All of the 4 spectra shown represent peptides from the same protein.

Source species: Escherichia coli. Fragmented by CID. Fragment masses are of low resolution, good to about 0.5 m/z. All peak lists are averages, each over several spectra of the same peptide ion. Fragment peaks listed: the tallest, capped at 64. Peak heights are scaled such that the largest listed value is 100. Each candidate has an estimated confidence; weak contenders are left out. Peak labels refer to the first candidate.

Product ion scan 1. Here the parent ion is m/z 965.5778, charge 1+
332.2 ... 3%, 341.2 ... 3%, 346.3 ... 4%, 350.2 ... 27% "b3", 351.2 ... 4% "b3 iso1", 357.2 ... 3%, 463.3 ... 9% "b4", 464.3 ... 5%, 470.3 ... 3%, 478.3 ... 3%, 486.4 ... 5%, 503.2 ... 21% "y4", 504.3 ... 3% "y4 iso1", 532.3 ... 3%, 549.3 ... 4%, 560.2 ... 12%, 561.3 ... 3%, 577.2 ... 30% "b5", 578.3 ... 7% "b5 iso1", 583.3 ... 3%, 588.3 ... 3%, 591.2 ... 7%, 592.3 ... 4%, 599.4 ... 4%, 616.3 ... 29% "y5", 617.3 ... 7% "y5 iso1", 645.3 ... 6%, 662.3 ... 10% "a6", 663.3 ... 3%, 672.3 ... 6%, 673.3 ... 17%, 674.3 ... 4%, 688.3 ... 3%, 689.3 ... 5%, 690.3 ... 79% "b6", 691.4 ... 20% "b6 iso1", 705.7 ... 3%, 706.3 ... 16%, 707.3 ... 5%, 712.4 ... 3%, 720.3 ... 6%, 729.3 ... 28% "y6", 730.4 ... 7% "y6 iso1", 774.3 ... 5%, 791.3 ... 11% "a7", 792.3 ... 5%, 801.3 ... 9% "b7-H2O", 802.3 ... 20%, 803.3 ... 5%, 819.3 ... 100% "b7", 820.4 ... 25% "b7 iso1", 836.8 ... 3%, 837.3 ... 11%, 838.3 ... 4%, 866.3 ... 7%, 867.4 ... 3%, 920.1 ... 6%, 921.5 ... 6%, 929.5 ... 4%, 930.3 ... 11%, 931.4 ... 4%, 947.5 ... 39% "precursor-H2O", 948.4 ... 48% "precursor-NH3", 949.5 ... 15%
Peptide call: VHIINLEK [confident, 99%]

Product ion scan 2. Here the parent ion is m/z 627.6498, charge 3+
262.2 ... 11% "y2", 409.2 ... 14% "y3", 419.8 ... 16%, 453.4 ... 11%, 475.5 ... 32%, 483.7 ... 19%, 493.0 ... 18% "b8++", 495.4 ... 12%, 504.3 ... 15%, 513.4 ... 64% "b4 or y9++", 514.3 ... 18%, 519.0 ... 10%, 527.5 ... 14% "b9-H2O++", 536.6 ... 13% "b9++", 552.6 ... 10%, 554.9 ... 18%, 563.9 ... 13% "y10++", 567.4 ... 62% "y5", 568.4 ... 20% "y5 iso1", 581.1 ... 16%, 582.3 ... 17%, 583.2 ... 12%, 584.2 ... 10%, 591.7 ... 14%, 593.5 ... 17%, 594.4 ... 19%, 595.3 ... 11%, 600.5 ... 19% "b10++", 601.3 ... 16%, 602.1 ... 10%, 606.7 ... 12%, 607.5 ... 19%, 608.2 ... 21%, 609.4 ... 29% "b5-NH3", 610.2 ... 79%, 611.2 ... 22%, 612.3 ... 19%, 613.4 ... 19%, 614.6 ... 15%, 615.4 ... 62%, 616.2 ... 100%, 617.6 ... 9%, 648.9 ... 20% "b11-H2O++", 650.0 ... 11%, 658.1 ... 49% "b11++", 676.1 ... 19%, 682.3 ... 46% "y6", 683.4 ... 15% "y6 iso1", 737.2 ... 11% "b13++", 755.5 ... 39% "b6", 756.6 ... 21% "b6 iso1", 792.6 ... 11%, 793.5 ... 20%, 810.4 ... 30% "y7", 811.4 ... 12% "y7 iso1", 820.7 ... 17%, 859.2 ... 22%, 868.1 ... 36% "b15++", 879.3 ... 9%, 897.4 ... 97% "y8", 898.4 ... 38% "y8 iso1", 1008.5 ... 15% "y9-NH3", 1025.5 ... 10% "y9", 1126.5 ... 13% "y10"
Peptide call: RLKDLETQSQDGTFDK [confident, 99%]

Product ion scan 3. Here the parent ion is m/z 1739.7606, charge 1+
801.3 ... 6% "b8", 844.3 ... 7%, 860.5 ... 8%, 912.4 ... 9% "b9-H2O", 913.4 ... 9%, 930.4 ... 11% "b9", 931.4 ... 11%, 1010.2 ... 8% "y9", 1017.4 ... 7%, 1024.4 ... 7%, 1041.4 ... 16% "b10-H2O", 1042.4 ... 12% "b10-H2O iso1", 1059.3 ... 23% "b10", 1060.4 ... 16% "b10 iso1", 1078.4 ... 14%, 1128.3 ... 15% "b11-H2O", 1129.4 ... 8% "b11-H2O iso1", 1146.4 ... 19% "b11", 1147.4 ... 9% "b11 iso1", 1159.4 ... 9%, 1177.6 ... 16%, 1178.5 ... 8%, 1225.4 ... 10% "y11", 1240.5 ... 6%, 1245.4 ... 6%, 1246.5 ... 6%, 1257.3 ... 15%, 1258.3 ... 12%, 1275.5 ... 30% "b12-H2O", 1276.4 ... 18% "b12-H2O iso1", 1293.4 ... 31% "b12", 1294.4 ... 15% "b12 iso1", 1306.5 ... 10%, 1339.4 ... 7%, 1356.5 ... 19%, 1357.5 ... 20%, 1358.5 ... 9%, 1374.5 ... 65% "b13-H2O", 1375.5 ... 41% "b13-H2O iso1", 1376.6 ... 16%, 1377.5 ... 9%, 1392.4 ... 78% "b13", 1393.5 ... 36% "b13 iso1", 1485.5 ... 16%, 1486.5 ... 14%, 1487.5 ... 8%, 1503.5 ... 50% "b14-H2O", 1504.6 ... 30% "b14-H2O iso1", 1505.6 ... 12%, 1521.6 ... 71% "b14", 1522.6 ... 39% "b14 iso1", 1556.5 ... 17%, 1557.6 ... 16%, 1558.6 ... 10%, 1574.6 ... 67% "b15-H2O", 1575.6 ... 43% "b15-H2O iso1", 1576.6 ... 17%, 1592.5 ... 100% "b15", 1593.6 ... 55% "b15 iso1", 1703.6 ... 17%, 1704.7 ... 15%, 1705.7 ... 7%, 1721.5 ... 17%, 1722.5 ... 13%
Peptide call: SQDLASQAEESFVEAE [confident, 99%]

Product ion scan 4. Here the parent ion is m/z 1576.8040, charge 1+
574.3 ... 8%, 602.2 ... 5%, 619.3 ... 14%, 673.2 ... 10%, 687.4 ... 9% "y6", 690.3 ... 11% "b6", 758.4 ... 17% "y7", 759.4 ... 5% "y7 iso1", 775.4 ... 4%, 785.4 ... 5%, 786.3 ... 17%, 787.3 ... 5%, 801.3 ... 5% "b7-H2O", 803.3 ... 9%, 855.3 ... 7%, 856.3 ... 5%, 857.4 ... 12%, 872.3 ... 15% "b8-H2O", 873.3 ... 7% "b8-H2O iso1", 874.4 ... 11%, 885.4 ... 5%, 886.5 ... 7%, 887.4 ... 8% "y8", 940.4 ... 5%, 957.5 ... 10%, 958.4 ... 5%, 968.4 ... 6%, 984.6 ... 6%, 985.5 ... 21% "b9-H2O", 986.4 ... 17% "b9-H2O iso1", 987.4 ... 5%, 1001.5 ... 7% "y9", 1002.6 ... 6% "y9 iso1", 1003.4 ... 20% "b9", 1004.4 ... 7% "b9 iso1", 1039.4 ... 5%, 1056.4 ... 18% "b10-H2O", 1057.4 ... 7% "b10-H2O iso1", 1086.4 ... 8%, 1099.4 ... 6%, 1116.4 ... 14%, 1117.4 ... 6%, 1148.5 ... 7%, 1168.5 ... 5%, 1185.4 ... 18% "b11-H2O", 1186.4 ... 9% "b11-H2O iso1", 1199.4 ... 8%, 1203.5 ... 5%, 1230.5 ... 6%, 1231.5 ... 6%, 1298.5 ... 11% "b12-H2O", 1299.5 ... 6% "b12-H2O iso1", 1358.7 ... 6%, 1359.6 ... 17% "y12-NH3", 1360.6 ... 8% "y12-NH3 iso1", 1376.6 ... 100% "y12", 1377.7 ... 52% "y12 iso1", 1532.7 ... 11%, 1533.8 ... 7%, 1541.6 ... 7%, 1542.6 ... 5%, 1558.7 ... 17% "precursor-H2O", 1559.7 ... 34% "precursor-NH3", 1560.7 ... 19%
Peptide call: TVPMFNEALAELNK [confident, 99%]

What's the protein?
Small ribosomal subunit protein uS2 (rpsB, P0A7V0).

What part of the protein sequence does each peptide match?
VHIINLEK (38-45), TVPMFNEALAELNK (46-59), RLKDLETQSQDGTFDK (113-128), SQDLASQAEESFVEAE (226-241).

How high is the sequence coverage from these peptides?
The protein has 241 residues and they cover 54 of them (22%).